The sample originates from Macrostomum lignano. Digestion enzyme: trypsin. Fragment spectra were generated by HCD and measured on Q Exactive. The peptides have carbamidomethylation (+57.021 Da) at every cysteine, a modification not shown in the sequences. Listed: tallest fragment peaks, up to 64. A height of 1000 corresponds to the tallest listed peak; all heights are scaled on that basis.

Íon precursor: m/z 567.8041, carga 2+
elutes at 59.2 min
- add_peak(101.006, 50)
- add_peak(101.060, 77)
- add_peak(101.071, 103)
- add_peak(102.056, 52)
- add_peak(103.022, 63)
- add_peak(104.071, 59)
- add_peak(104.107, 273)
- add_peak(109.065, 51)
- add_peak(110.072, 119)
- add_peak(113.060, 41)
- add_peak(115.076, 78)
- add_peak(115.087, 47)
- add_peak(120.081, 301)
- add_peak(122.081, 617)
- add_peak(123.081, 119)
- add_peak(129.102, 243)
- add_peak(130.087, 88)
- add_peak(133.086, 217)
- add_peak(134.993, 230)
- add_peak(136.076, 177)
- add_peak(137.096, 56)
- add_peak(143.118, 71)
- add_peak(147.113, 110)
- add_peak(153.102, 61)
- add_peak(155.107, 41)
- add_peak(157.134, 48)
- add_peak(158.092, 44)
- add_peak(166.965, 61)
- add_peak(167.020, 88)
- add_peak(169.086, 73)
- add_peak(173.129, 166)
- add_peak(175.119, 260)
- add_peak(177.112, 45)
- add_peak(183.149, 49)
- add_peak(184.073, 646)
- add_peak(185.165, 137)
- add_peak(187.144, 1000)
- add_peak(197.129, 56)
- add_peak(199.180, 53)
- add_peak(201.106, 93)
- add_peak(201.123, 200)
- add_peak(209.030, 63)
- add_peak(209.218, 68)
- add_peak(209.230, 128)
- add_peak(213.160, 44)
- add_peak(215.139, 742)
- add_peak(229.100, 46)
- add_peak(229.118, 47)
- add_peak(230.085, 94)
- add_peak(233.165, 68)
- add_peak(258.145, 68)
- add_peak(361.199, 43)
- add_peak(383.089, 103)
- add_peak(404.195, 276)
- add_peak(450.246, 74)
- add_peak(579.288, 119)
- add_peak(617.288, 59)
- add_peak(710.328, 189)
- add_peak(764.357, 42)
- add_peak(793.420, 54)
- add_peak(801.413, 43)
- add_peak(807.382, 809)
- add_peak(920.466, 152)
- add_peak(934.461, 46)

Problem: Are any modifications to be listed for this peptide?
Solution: No, none to report.

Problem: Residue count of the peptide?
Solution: It has 9 residues.

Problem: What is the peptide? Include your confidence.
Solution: TLLPMEQFR
ID confidence: high

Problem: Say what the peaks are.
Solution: 187.144 [a(2)], 807.382 [y(6)], 215.139 [b(2)], 120.081 [imm(F)], 404.195 [y(6)^2], 175.119 [y(1)], 710.328 [y(5)], 920.466 [y(7)], 579.288 [y(4)], 101.071 [imm(Q)], 201.106 [internal PM-CO], 450.246 [y(3)], 197.129 [b(2)-H2O], 102.056 [imm(E)], 229.100 [internal PM], 158.092 [y(1)-NH3]

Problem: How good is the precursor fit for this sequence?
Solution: The computed m/z is 567.8024; the error is therefore +2.9 ppm.

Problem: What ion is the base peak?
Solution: What appears at m/z 187.144 is a(2), namely the first 2 residues (TL), charge 1+, minus CO.